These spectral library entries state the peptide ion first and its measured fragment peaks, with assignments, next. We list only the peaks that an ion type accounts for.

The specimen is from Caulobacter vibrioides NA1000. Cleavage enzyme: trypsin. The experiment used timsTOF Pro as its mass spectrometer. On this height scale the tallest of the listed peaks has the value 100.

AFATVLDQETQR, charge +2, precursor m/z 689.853
373.186 44 b4-H2O+
387.200 10 y3-NH3+
391.198 34 b4+
404.227 17 y3+
436.713 9 y7-NH3++
472.255 25 b5-H2O+
572.284 13 y10-NH3++
661.327 65 y5+
680.840 30 precursor-H2O++
700.366 8 b7-H2O+
776.356 63 y6+
889.437 100 y7+
988.504 43 y8+
1072.515 11 y9-NH3+
1089.546 16 y9+
1160.580 43 y10+
Match confidence: high, 99%